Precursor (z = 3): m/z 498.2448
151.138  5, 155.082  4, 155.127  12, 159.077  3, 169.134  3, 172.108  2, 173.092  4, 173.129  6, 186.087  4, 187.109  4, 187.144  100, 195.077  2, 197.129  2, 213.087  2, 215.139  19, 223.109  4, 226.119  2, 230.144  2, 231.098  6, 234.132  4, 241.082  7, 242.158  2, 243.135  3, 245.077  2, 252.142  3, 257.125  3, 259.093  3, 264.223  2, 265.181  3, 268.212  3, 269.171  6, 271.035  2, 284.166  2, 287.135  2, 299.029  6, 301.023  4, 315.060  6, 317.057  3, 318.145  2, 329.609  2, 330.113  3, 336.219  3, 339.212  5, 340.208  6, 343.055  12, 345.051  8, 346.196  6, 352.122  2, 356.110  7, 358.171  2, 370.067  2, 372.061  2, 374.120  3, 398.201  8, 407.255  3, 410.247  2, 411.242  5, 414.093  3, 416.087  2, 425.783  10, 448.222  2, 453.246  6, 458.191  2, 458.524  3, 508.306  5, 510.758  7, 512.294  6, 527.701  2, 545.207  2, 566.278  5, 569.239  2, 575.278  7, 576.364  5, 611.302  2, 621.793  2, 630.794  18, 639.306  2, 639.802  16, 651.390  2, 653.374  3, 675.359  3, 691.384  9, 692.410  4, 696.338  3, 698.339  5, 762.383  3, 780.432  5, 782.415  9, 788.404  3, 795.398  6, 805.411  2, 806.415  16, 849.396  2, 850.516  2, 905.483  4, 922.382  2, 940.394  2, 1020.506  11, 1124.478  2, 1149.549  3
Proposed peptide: TLEEDVDDR(+10)APSK(+8)
Conf.: 0.99
Chemical formula: C48[13C]12H99N11[15N]6O26; Mass error: -3.1 ppm; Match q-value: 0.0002
Fragment matches: 155.127 is y1 | 187.144 is a2 | 197.129 is b2-H2O | 215.139 is b2 | 231.098 is int. EE-CO | 241.082 is int. EE-H2O | 242.158 is y2 | 243.135 is int. LE | 245.077 is int. ED | 259.093 is int. EE | 339.212 is y3 | 346.196 is y6²⁺ | 356.110 is int. EED-H2O | 374.120 is int. EED | 410.247 is y4 | 453.246 is y8²⁺ | 510.758 is y9²⁺ | 566.278 is y10-H2O²⁺ | 575.278 is y10²⁺ | 576.364 is y5 | 630.794 is y11-H2O²⁺ | 639.802 is y11²⁺ | 691.384 is y6 | 696.338 is y12²⁺ | 788.404 is y7-H2O | 806.415 is y7 | 905.483 is y8 | 1020.506 is y9 | 1149.549 is y10

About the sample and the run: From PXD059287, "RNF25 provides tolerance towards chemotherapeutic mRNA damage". The biological source of the sample is Homo sapiens. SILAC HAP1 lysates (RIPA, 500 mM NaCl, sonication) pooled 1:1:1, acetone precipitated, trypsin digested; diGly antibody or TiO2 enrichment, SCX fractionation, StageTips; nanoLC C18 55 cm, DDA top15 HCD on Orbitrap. Conditions of this sample: strain: HAP1; material: cells; dose: 5 µM; time: 4 hours; extract: diGly (ubiquitin remnant) peptide enrichment. Protein digestion was performed with trypsin. Mass spectrometer: Q Exactive Plus. Fragmentation method: HCD.